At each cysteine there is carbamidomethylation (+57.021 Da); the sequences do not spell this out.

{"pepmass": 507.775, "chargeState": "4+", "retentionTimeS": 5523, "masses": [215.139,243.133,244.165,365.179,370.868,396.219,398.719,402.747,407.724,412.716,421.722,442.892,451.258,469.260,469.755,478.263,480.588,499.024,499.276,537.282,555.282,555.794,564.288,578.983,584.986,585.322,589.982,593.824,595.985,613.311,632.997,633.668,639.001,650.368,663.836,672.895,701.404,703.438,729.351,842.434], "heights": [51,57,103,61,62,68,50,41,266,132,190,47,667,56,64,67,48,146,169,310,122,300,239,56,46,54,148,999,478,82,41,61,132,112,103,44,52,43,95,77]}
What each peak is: 451.258 [y_7^2], 537.282 [y_9^2 +GD], 593.824 [y_10^2 +L], 396.219 [y_10^3], 650.368 [y_11^2 +L], 595.985 [y_15^3], 639.001 [y_16^3 +E], 243.133 [b_2 +LE], 729.351 [b_6], 365.179 [b_6^2], 842.434 [b_7 +L], 421.722 [b_7^2], 478.263 [b_8^2 +L], 564.288 [b_10^2 +GD], 412.716 [b_7-H2O^2], 469.260 [b_8-H2O^2], 469.755 [b_8-NH3^2], 555.282 [b_10-H2O^2], 215.139 [a_2]
Proposed peptides:
#1 LEDRNTLLGDERNELLK [probable, 90%]
Mods: none
Calculated monoisotopic mass: 2027.0647 Da
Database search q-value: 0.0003
Protein match: Janus kinase and microtubule interacting protein 2 (Jakmip2, D3YXK0)
Species: Mus musculus
Precursor neutral mass: 2027.071 Da

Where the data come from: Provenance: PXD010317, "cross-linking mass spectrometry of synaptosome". The sample was taken from Mus musculus. Sample conditions: run type: fraction series; strain: C57BL/6; material: hippocampus; extract: synaptosome fraction; treatment: DSSO cross-linking; fraction: SCX fraction 18. Protein cleavage by trypsin. Acquisition: CID on LTQ Orbitrap Elite.